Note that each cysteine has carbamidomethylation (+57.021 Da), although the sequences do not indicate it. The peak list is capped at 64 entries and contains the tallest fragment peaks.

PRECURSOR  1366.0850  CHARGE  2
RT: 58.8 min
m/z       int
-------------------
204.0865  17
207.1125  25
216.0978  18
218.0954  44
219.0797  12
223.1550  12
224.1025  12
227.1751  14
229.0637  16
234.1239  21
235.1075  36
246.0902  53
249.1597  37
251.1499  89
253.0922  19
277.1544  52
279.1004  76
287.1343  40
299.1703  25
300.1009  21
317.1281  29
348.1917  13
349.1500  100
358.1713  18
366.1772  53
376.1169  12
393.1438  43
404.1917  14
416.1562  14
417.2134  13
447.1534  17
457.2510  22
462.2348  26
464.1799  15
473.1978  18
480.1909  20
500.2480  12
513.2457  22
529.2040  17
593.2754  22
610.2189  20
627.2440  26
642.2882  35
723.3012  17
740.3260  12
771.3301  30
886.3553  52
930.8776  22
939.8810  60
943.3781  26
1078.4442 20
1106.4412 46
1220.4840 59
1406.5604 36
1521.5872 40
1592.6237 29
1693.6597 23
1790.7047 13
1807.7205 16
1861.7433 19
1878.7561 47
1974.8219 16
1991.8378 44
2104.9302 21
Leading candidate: LHDFEEDGYNWDATNAILYANME (99%)
Mods: none; Monoisotopic mass: 2730.1544 Da; Precursor mass error: +0.4 ppm; Backbone bonds with an ion: 20 of 22; Protein match: ABC transporter, substrate-binding protein, family 5 (RIL182_03276, C7G7D7); Protein positions: 616-638; Taxon: Roseburia intestinalis
What each peak is: 207.1125: internal YA-CO, 216.0978: internal TN, 218.0954: internal NM-CO, 223.1550: a2, 227.1751: internal IL, 235.1075: internal YA, 246.0902: internal NM, 249.1597: internal LY-CO, 251.1499: b2, 253.0922: internal HD, 277.1544: internal LY, 279.1004: y2, 287.1343: internal ATN, 299.1703: internal NAI, 317.1281: internal ANM, 348.1917: internal LYA, 349.1500: internal YAN, 358.1713: internal ATNA, 366.1772: b3, 376.1169: y3-NH3, 393.1438: y3, 416.1562: internal NWD, 447.1534: y4-NH3, 462.2348: internal LYAN, 464.1799: y4, 480.1909: internal YANM, 513.2457: b4, 529.2040: internal HDFE, 610.2189: y5-NH3, 627.2440: y5, 642.2882: b5, 723.3012: y6-NH3, 740.3260: y6, 771.3301: b6, 886.3553: b7, 930.8776: b16-H2O²⁺, 939.8810: b16²⁺, 943.3781: b8, 1078.4442: a9, 1106.4412: b9, 1220.4840: b10, 1406.5604: b11, 1521.5872: b12, 1592.6237: b13, 1693.6597: b14, 1790.7047: b15-NH3, 1807.7205: b15, 1861.7433: b16-NH3, 1878.7561: b16, 1974.8219: b17-NH3, 1991.8378: b17, 2104.9302: b18

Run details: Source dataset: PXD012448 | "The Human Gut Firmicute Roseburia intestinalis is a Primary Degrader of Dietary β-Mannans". Species sampled: Roseburia intestinalis L1-82. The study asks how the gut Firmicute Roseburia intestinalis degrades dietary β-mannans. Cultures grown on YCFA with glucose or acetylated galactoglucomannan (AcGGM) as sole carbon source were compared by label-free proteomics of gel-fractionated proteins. The sample: strain: L1-82; genome: PRJNA30005; medium: YCFA with 0.5% glucose; time: mid-exponential phase. The digesting enzyme was trypsin. The fragmentation method was HCD, and the measurements were made on Q Exactive.